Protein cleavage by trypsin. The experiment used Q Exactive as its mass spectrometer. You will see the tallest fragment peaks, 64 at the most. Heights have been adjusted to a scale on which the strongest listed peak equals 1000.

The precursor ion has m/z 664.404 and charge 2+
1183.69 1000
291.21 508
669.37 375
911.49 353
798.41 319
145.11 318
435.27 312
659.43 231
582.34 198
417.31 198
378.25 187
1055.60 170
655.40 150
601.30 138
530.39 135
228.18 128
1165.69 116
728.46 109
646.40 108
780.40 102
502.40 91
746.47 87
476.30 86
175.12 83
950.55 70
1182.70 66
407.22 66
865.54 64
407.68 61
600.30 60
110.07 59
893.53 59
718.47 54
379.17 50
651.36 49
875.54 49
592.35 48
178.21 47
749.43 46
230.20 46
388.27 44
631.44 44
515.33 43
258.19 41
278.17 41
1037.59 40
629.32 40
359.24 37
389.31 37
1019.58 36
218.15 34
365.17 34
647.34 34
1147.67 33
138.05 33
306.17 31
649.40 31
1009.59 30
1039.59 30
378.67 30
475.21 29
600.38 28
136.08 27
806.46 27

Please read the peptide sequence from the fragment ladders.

The precursor m/z of 664.404 at charge 2+ translates to a neutral mass of 1326.793 Da.

y ions read from the C-terminal end; the starting point is water plus a proton (19.018):
y1 291.21: +272.19 = K(+144.10)
y2 378.25: +87.04 = S
y3 435.27: +57.02 = G
y4 582.34: +147.07 = F
y5 669.37: +87.03 = S
y6 798.41: +129.04 = E
y7 911.49: +113.08 = L/I
Difference between MH+ and the last y ion: 416.31 = K(+144.10) with the terminal +144.10

Here is the b series, read from the N-terminus and starting from a proton (1.007):
b1 417.31: +416.30 = K(+144.10) with the terminal +144.10
b2 530.39: +113.08 = L/I
b3 659.43: +129.04 = E
b4 746.47: +87.04 = S
b5 893.53: +147.06 = F
b6 950.55: +57.02 = G
b7 1037.59: +87.04 = S
From: last b ion; to: whole peptide (MH+ - H2O); difference: 272.20 = K(+144.10)

It matches [+144.1021]-K[+144.1021]IESFGSK[+144.1021], which is 1326.787 Da by calculation. Telling L from I takes more than these masses.

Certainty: 90%
Matched peaks: 291.21 -> y1 | 378.25 -> y2 | 435.27 -> y3 | 582.34 -> y4 | 669.37 -> y5 | 798.41 -> y6 | 911.49 -> y7 | 417.31 -> b1 | 530.39 -> b2 | 659.43 -> b3 | 746.47 -> b4 | 893.53 -> b5 | 950.55 -> b6 | 1037.59 -> b7 | 651.36 -> y5-H2O | 780.40 -> y6-H2O | 728.46 -> b4-H2O | 1019.58 -> b7-H2O | 389.31 -> a1 | 502.40 -> a2 | 631.44 -> a3 | 718.47 -> a4 | 865.54 -> a5 | 1009.59 -> a7 | 655.40 -> precursor-H2O++ | 145.11 -> cleaved tag